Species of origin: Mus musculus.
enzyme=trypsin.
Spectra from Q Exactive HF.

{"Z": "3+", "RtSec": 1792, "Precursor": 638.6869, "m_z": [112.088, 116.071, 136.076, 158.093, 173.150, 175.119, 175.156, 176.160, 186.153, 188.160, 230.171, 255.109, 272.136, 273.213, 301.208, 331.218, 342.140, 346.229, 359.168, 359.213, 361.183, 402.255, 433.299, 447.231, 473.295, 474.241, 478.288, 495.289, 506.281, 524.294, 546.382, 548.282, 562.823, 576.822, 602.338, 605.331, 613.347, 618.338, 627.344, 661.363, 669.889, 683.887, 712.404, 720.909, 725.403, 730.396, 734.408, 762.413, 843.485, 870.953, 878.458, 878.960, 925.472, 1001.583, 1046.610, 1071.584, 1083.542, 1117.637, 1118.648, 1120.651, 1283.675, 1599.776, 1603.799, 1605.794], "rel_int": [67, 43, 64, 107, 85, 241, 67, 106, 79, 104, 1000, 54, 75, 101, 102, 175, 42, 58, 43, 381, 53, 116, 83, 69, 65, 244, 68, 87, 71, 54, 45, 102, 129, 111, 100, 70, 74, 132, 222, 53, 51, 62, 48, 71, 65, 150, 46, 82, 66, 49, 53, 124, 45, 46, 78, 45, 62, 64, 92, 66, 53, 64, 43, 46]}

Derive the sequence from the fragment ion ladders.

Given a precursor m/z of 638.6869 and a charge of 3+, the neutral mass equals 1913.039 Da.

y series, read from the C-terminus, starting from water plus a proton (19.018):
y1 175.119: +156.101 = R
y? 447.231: +272.112 = an unread stretch
y? 548.282: +101.051 = T
y? 661.363: +113.081 = L/I
y? 762.413: +101.050 = T
y? 925.472: +163.059 = Y
y? 1083.542: +158.070 = tentatively A + S, or G + T, order unknown
Step from the last y ion to MH+: 830.50 = an unread stretch

b-ion ladder, read starting at the N-terminus, from a single proton (1.007):
b1 359.213: +358.206 = E with the terminal +229.16
b2 474.241: +115.028 = D

Between the cleavages of b 474.241 and y 1083.542, by the precursor mass: 357.27 = K(+229.16)

Partial sequence: (+229.16)-EDK(+229.16)[158.070 Da]YTLT[272.112 Da]R. Any L could be I.

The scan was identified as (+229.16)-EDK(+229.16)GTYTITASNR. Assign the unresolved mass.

The gap of 158.070 is GT, calculated 158.069.
The gap of 272.112 is ASN, calculated 272.112.
Total: 1913.026 Da calculated, 1913.039 Da from the precursor.

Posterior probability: 99%
Peak labels: 112.088 immonium R-NH3, 136.076 immonium Y, 158.093 y1-NH3, 175.119 y1, 230.171 whole tag, 272.136 y2-NH3, 331.218 a1, 359.168 y3-NH3, 359.213 b1, 447.231 y4, 474.241 b2, 495.289 b5++, 548.282 y5, 576.822 b6++, 618.338 b7-H2O++, 627.344 b7++, 661.363 y6, 683.887 b8++, 720.909 y11++, 725.403 b9-H2O++, 734.408 b9++, 762.413 y7, 925.472 y8, 1083.542 y10